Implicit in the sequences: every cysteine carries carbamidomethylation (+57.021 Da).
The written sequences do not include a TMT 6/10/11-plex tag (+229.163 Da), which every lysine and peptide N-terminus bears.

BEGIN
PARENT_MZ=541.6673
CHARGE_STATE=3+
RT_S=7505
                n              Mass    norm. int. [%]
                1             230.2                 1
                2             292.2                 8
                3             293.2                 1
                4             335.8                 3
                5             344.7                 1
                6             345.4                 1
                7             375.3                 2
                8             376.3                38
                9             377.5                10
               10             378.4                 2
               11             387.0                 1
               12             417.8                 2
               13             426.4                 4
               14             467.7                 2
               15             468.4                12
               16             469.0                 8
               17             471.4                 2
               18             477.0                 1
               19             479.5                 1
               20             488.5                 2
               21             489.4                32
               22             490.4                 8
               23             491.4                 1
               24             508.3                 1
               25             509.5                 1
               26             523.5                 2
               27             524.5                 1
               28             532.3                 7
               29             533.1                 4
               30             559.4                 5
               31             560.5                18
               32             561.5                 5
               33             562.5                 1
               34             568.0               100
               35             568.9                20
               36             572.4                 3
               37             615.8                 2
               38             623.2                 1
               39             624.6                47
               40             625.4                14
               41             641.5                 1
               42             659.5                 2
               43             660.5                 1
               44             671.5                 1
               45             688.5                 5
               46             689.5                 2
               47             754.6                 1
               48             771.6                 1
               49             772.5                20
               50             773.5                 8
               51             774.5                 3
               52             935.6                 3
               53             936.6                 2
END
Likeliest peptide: QTLSIYQALK
Estimated confidence: firm
Next best: nothing close
Modifications: only the fixed ones; Formula: C69[13C]8H129N15[15N]2O20; Theoretical neutral mass: 1621.9809 Da; Intensity explained: 77%; Source protein: Plectin (PLEC, Q15149); Residues: 3839-3848; Order taken from the database: Q1-L3
Matched peaks: {"376.3": "y1+", "377.5": "y1+ isotope", "426.4": "y5++", "468.4": "b6++", "471.4": "y2-H2O+", "489.4": "y2+", "490.4": "y2+ isotope", "532.3": "b7++", "560.5": "y3+", "561.5": "y3+ isotope", "568.0": "b8++", "572.4": "b3+", "624.6": "b9++", "659.5": "b4+", "660.5": "b4+ isotope", "688.5": "y4+", "689.5": "y4+ isotope", "772.5": "b5+", "773.5": "b5+ isotope", "935.6": "b6+", "936.6": "b6+ isotope"}

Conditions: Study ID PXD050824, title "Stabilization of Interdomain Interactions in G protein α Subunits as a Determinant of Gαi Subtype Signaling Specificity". The sample material stems from Homo sapiens. Peptides were produced with trypsin as the protease. Recorded with CID fragmentation (instrument: Orbitrap Fusion). MS2 resolution: low (0.5 m/z tolerance).